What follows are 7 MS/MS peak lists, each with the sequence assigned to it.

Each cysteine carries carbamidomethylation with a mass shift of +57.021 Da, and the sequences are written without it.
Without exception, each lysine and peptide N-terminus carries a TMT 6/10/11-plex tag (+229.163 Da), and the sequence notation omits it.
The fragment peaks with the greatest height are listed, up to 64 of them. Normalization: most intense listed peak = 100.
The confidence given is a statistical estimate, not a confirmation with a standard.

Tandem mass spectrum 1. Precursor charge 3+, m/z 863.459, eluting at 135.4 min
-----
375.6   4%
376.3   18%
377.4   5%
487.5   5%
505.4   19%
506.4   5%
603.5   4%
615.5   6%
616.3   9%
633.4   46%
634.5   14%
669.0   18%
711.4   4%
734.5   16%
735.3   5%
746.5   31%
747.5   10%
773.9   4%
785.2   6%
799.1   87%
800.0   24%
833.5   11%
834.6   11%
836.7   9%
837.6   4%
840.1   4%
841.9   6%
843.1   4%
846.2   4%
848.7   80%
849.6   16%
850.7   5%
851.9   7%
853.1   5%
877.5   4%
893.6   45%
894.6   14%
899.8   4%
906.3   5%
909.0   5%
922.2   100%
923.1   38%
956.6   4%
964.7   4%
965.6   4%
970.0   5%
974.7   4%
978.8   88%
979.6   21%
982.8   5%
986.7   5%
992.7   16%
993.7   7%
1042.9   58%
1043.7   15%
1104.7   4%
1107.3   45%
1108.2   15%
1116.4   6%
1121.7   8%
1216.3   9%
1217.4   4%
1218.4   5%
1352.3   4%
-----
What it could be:
1) RQAFTPSSTMMEVFLQEK - 99%
Bonds covered: 10 of 17 | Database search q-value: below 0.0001
Fragment ions:
-----
375.6   4% [n/a]
376.3   18% [y(1)]
377.4   5% [y(1) M+1]
487.5   5% [n/a]
505.4   19% [y(2)]
506.4   5% [y(2) M+1]
603.5   4% [b(9)^2]
615.5   6% [y(3)-H2O]
616.3   9% [y(3)-NH3]
633.4   46% [y(3)]
634.5   14% [y(3) M+1]
669.0   18% [b(10)^2]
711.4   4% [n/a]
734.5   16% [b(11)^2]
735.3   5% [n/a]
746.5   31% [y(4)]
747.5   10% [y(4) M+1]
773.9   4% [n/a]
785.2   6% [n/a]
799.1   87% [b(12)^2]
800.0   24% [n/a]
833.5   11% [b(5)]
834.6   11% [n/a]
836.7   9% [n/a]
837.6   4% [n/a]
840.1   4% [n/a]
841.9   6% [n/a]
843.1   4% [n/a]
846.2   4% [n/a]
848.7   80% [b(13)^2]
849.6   16% [n/a]
850.7   5% [n/a]
851.9   7% [n/a]
853.1   5% [n/a]
877.5   4% [n/a]
893.6   45% [y(5)]
894.6   14% [y(5) M+1]
899.8   4% [n/a]
906.3   5% [n/a]
909.0   5% [n/a]
922.2   100% [b(14)^2]
923.1   38% [n/a]
956.6   4% [n/a]
964.7   4% [n/a]
965.6   4% [n/a]
970.0   5% [n/a]
974.7   4% [n/a]
978.8   88% [b(15)^2]
979.6   21% [n/a]
982.8   5% [n/a]
986.7   5% [n/a]
992.7   16% [y(6)]
993.7   7% [y(6) M+1]
1042.9   58% [b(16)^2]
1043.7   15% [n/a]
1104.7   4% [n/a]
1107.3   45% [b(17)^2]
1108.2   15% [n/a]
1116.4   6% [n/a]
1121.7   8% [y(7)]
1216.3   9% [n/a]
1217.4   4% [n/a]
1218.4   5% [n/a]
1352.3   4% [n/a]
-----

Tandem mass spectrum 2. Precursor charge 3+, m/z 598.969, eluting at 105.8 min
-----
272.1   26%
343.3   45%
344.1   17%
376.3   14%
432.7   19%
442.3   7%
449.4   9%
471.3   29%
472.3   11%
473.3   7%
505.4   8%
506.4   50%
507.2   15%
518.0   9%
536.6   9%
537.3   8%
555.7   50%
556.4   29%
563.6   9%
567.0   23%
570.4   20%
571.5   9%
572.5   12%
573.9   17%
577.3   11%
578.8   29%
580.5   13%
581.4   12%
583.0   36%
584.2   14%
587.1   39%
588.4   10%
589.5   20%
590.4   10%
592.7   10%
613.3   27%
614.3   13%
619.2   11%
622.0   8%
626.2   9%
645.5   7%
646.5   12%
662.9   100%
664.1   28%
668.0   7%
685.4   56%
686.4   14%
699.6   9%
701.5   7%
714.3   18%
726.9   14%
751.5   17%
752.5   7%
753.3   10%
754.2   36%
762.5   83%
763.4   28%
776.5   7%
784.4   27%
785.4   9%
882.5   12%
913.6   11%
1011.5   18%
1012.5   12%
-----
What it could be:
1) M[Oxidation]SLSSMEVDVQAPR - 98%
Bonds covered: 9 of 13 | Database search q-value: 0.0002
Fragment ions:
-----
272.1   26% [y(2)]
343.3   45% [y(3)]
344.1   17% [n/a]
376.3   14% [n/a]
432.7   19% [n/a]
442.3   7% [n/a]
449.4   9% [n/a]
471.3   29% [y(4)]
472.3   11% [y(4) M+1]
473.3   7% [n/a]
505.4   8% [n/a]
506.4   50% [b(7)^2]
507.2   15% [n/a]
518.0   9% [n/a]
536.6   9% [n/a]
537.3   8% [n/a]
555.7   50% [b(8)^2]
556.4   29% [n/a]
563.6   9% [n/a]
567.0   23% [n/a]
570.4   20% [y(5)]
571.5   9% [y(5) M+1]
572.5   12% [n/a]
573.9   17% [n/a]
577.3   11% [b(3)]
578.8   29% [n/a]
580.5   13% [n/a]
581.4   12% [n/a]
583.0   36% [n/a]
584.2   14% [n/a]
587.1   39% [n/a]
588.4   10% [n/a]
589.5   20% [n/a]
590.4   10% [n/a]
592.7   10% [n/a]
613.3   27% [b(9)^2]
614.3   13% [n/a]
619.2   11% [n/a]
622.0   8% [n/a]
626.2   9% [n/a]
645.5   7% [n/a]
646.5   12% [n/a]
662.9   100% [b(10)^2]
664.1   28% [n/a]
668.0   7% [n/a]
685.4   56% [y(6)]
686.4   14% [y(6) M+1]
699.6   9% [n/a]
701.5   7% [n/a]
714.3   18% [n/a]
726.9   14% [b(11)^2]
751.5   17% [b(5)]
752.5   7% [b(5) M+1]
753.3   10% [n/a]
754.2   36% [n/a]
762.5   83% [b(12)^2]
763.4   28% [n/a]
776.5   7% [n/a]
784.4   27% [y(7)]
785.4   9% [y(7) M+1]
882.5   12% [b(6)]
913.6   11% [y(8)]
1011.5   18% [b(7)]
1012.5   12% [b(7) M+1]
-----

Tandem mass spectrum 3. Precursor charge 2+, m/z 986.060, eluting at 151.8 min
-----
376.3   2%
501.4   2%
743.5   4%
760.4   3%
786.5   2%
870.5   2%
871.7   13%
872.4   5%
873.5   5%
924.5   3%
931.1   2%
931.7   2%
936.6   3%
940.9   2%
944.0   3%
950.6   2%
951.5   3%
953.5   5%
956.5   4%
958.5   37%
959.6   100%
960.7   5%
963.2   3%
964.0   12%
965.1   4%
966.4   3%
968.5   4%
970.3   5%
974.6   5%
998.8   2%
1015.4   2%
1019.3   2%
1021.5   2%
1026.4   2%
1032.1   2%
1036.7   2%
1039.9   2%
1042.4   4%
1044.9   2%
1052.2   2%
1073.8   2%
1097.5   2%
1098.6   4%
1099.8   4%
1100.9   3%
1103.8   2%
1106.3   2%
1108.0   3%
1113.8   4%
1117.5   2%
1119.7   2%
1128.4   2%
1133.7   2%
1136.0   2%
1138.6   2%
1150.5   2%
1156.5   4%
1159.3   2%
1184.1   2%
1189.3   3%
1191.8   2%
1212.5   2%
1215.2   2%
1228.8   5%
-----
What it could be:
1) ELCQLLLEGLEGVLR - 90%
Bonds covered: 3 of 14 | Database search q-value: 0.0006
Fragment ions:
-----
376.3   2% [n/a]
501.4   2% [n/a]
743.5   4% [n/a]
760.4   3% [b(4)]
786.5   2% [n/a]
870.5   2% [n/a]
871.7   13% [n/a]
872.4   5% [n/a]
873.5   5% [n/a]
924.5   3% [n/a]
931.1   2% [n/a]
931.7   2% [n/a]
936.6   3% [n/a]
940.9   2% [n/a]
944.0   3% [n/a]
950.6   2% [n/a]
951.5   3% [n/a]
953.5   5% [n/a]
956.5   4% [n/a]
958.5   37% [a(6)]
959.6   100% [n/a]
960.7   5% [n/a]
963.2   3% [n/a]
964.0   12% [n/a]
965.1   4% [n/a]
966.4   3% [n/a]
968.5   4% [n/a]
970.3   5% [n/a]
974.6   5% [n/a]
998.8   2% [n/a]
1015.4   2% [n/a]
1019.3   2% [n/a]
1021.5   2% [n/a]
1026.4   2% [n/a]
1032.1   2% [n/a]
1036.7   2% [n/a]
1039.9   2% [n/a]
1042.4   4% [n/a]
1044.9   2% [n/a]
1052.2   2% [n/a]
1073.8   2% [n/a]
1097.5   2% [n/a]
1098.6   4% [y(10)]
1099.8   4% [n/a]
1100.9   3% [n/a]
1103.8   2% [n/a]
1106.3   2% [n/a]
1108.0   3% [n/a]
1113.8   4% [n/a]
1117.5   2% [n/a]
1119.7   2% [n/a]
1128.4   2% [n/a]
1133.7   2% [n/a]
1136.0   2% [n/a]
1138.6   2% [n/a]
1150.5   2% [n/a]
1156.5   4% [n/a]
1159.3   2% [n/a]
1184.1   2% [n/a]
1189.3   3% [n/a]
1191.8   2% [n/a]
1212.5   2% [n/a]
1215.2   2% [n/a]
1228.8   5% [b(8)]
-----

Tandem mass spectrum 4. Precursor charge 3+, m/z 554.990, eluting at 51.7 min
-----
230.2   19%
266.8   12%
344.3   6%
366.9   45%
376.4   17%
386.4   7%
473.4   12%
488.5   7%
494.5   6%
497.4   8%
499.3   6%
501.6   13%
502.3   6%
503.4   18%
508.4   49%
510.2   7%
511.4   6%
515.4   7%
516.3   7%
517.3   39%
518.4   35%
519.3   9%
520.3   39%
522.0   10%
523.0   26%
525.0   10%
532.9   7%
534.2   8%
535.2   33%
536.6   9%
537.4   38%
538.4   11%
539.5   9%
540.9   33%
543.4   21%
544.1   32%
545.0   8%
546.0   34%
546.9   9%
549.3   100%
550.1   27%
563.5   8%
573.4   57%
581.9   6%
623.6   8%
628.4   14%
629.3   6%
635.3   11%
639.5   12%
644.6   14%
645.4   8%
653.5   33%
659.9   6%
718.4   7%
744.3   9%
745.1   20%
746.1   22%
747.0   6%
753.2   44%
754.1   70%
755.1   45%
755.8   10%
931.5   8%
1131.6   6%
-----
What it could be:
1) RLESSEAERK - 98%
Bonds covered: 7 of 9 | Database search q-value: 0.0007
Fragment ions:
-----
230.2   19% [n/a]
266.8   12% [y(2)^2]
344.3   6% [n/a]
366.9   45% [y(4)^2]
376.4   17% [y(1)]
386.4   7% [b(1)]
473.4   12% [n/a]
488.5   7% [n/a]
494.5   6% [n/a]
497.4   8% [n/a]
499.3   6% [b(2)]
501.6   13% [b(7)^2]
502.3   6% [n/a]
503.4   18% [n/a]
508.4   49% [n/a]
510.2   7% [n/a]
511.4   6% [n/a]
515.4   7% [y(2)-NH3]
516.3   7% [n/a]
517.3   39% [n/a]
518.4   35% [n/a]
519.3   9% [n/a]
520.3   39% [n/a]
522.0   10% [n/a]
523.0   26% [n/a]
525.0   10% [n/a]
532.9   7% [n/a]
534.2   8% [n/a]
535.2   33% [n/a]
536.6   9% [n/a]
537.4   38% [n/a]
538.4   11% [n/a]
539.5   9% [n/a]
540.9   33% [n/a]
543.4   21% [n/a]
544.1   32% [n/a]
545.0   8% [n/a]
546.0   34% [n/a]
546.9   9% [n/a]
549.3   100% [precursor-H2O^3]
550.1   27% [n/a]
563.5   8% [n/a]
573.4   57% [n/a]
581.9   6% [n/a]
623.6   8% [n/a]
628.4   14% [b(3)]
629.3   6% [b(3) M+1]
635.3   11% [b(9)-H2O^2]
639.5   12% [y(9)^2]
644.6   14% [b(9)^2]
645.4   8% [n/a]
653.5   33% [n/a]
659.9   6% [n/a]
718.4   7% [n/a]
744.3   9% [n/a]
745.1   20% [n/a]
746.1   22% [n/a]
747.0   6% [n/a]
753.2   44% [n/a]
754.1   70% [n/a]
755.1   45% [n/a]
755.8   10% [n/a]
931.5   8% [b(6)]
1131.6   6% [b(8)]
-----

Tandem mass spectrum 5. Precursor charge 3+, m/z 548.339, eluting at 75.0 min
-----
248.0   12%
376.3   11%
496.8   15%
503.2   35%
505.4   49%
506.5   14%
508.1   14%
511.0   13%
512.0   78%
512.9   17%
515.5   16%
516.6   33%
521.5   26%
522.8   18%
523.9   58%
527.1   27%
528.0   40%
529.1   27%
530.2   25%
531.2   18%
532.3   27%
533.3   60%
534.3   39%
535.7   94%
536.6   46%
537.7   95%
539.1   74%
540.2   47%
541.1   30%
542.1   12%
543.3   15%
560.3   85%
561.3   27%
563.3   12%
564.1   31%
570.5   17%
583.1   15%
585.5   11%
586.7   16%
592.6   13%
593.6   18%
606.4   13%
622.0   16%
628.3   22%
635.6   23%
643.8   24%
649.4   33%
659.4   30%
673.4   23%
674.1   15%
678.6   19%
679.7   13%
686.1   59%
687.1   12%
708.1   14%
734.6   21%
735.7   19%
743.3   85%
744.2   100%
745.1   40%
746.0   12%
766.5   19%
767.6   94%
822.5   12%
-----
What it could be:
1) GSPTGGAQLLKR - 90%
Bonds covered: 3 of 11 | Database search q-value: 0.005
Fragment ions:
-----
248.0   12% [n/a]
376.3   11% [n/a]
496.8   15% [n/a]
503.2   35% [n/a]
505.4   49% [n/a]
506.5   14% [n/a]
508.1   14% [y(7)^2]
511.0   13% [n/a]
512.0   78% [n/a]
512.9   17% [n/a]
515.5   16% [n/a]
516.6   33% [n/a]
521.5   26% [n/a]
522.8   18% [n/a]
523.9   58% [n/a]
527.1   27% [n/a]
528.0   40% [n/a]
529.1   27% [n/a]
530.2   25% [n/a]
531.2   18% [n/a]
532.3   27% [y(2)]
533.3   60% [n/a]
534.3   39% [n/a]
535.7   94% [n/a]
536.6   46% [n/a]
537.7   95% [n/a]
539.1   74% [n/a]
540.2   47% [n/a]
541.1   30% [n/a]
542.1   12% [n/a]
543.3   15% [n/a]
560.3   85% [n/a]
561.3   27% [n/a]
563.3   12% [n/a]
564.1   31% [n/a]
570.5   17% [n/a]
583.1   15% [n/a]
585.5   11% [n/a]
586.7   16% [n/a]
592.6   13% [n/a]
593.6   18% [n/a]
606.4   13% [n/a]
622.0   16% [n/a]
628.3   22% [n/a]
635.6   23% [y(10)^2]
643.8   24% [n/a]
649.4   33% [n/a]
659.4   30% [n/a]
673.4   23% [n/a]
674.1   15% [n/a]
678.6   19% [n/a]
679.7   13% [n/a]
686.1   59% [n/a]
687.1   12% [n/a]
708.1   14% [n/a]
734.6   21% [n/a]
735.7   19% [n/a]
743.3   85% [n/a]
744.2   100% [n/a]
745.1   40% [n/a]
746.0   12% [n/a]
766.5   19% [n/a]
767.6   94% [n/a]
822.5   12% [n/a]
-----

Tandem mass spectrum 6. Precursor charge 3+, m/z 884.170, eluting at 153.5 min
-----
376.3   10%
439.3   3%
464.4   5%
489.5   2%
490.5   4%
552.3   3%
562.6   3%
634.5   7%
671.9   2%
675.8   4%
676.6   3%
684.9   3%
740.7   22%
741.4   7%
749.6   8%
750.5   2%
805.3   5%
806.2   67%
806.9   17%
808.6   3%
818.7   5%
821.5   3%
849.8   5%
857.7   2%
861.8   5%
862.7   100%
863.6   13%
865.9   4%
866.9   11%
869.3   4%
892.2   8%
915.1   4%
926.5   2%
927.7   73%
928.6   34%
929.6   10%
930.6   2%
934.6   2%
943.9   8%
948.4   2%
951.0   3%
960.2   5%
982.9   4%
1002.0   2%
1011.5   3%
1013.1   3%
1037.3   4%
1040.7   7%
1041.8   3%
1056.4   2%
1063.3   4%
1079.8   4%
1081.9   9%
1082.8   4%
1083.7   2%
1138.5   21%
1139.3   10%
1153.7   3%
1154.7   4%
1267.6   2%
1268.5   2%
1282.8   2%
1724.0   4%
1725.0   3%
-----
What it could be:
1) QMNAFLEGFTELLPIDLIK - 99%
Bonds covered: 8 of 18 | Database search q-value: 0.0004
Fragment ions:
-----
376.3   10% [y(1)]
439.3   3% [n/a]
464.4   5% [y(6)^2]
489.5   2% [n/a]
490.5   4% [n/a]
552.3   3% [n/a]
562.6   3% [n/a]
634.5   7% [b(9)^2]
671.9   2% [n/a]
675.8   4% [n/a]
676.6   3% [n/a]
684.9   3% [b(10)^2]
740.7   22% [b(11)-H2O^2]
741.4   7% [n/a]
749.6   8% [b(11)^2]
750.5   2% [n/a]
805.3   5% [n/a]
806.2   67% [b(12)^2]
806.9   17% [n/a]
808.6   3% [n/a]
818.7   5% [n/a]
821.5   3% [b(5)]
849.8   5% [n/a]
857.7   2% [n/a]
861.8   5% [n/a]
862.7   100% [b(13)^2]
863.6   13% [n/a]
865.9   4% [n/a]
866.9   11% [n/a]
869.3   4% [n/a]
892.2   8% [n/a]
915.1   4% [n/a]
926.5   2% [n/a]
927.7   73% [y(6)]
928.6   34% [y(6) M+1]
929.6   10% [n/a]
930.6   2% [n/a]
934.6   2% [b(6)]
943.9   8% [n/a]
948.4   2% [n/a]
951.0   3% [n/a]
960.2   5% [n/a]
982.9   4% [n/a]
1002.0   2% [n/a]
1011.5   3% [n/a]
1013.1   3% [n/a]
1037.3   4% [n/a]
1040.7   7% [y(7)]
1041.8   3% [y(7) M+1]
1056.4   2% [n/a]
1063.3   4% [n/a]
1079.8   4% [n/a]
1081.9   9% [y(17)^2 or b(17)^2]
1082.8   4% [n/a]
1083.7   2% [n/a]
1138.5   21% [b(18)^2 or y(18)-H2O^2]
1139.3   10% [n/a]
1153.7   3% [y(8)]
1154.7   4% [n/a]
1267.6   2% [b(9)]
1268.5   2% [n/a]
1282.8   2% [y(9)]
1724.0   4% [b(13)]
1725.0   3% [b(13) M+1]
-----

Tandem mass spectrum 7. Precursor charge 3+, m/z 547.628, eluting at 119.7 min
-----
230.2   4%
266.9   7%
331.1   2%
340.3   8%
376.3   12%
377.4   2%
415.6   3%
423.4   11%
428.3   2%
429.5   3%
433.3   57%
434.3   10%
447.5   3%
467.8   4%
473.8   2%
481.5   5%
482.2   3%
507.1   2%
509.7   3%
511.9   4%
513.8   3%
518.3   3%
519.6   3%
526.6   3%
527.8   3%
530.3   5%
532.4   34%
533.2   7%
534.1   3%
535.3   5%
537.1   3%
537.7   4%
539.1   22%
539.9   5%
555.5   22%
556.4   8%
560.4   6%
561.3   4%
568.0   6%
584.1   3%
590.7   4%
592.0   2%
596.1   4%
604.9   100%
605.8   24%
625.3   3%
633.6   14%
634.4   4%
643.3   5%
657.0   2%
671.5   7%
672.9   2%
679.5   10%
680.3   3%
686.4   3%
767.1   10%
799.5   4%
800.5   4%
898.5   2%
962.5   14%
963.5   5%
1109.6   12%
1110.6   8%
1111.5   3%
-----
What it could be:
1) YYQDYFVGK - 99%
Bonds covered: 5 of 8 | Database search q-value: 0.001
Fragment ions:
-----
230.2   4% [n/a]
266.9   7% [n/a]
331.1   2% [n/a]
340.3   8% [y(4)^2]
376.3   12% [y(1)]
377.4   2% [y(1) M+1]
415.6   3% [n/a]
423.4   11% [n/a]
428.3   2% [n/a]
429.5   3% [n/a]
433.3   57% [y(2)]
434.3   10% [y(2) M+1]
447.5   3% [n/a]
467.8   4% [n/a]
473.8   2% [n/a]
481.5   5% [n/a]
482.2   3% [n/a]
507.1   2% [n/a]
509.7   3% [n/a]
511.9   4% [n/a]
513.8   3% [n/a]
518.3   3% [n/a]
519.6   3% [n/a]
526.6   3% [n/a]
527.8   3% [n/a]
530.3   5% [n/a]
532.4   34% [y(3)]
533.2   7% [y(3) M+1]
534.1   3% [n/a]
535.3   5% [n/a]
537.1   3% [n/a]
537.7   4% [n/a]
539.1   22% [n/a]
539.9   5% [n/a]
555.5   22% [b(6)^2]
556.4   8% [n/a]
560.4   6% [n/a]
561.3   4% [n/a]
568.0   6% [n/a]
584.1   3% [n/a]
590.7   4% [n/a]
592.0   2% [n/a]
596.1   4% [n/a]
604.9   100% [b(7)^2]
605.8   24% [n/a]
625.3   3% [n/a]
633.6   14% [b(8)^2]
634.4   4% [n/a]
643.3   5% [n/a]
657.0   2% [n/a]
671.5   7% [n/a]
672.9   2% [n/a]
679.5   10% [y(4)]
680.3   3% [y(4) M+1]
686.4   3% [n/a]
767.1   10% [n/a]
799.5   4% [b(4)]
800.5   4% [n/a]
898.5   2% [n/a]
962.5   14% [b(5)]
963.5   5% [b(5) M+1]
1109.6   12% [b(6)]
1110.6   8% [b(6) M+1]
1111.5   3% [n/a]
-----

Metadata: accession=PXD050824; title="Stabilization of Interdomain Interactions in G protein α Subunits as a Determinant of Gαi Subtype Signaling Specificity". This one is from Homo sapiens. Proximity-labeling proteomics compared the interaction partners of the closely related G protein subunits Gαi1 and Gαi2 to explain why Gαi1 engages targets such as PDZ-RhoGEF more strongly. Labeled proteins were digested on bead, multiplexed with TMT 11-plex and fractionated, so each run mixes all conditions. Proteins were subjected to digestion with trypsin. The peptide ions were fragmented by CID; the mass spectrometer was Orbitrap Fusion. Fragment m/z values are accurate only to about 0.5.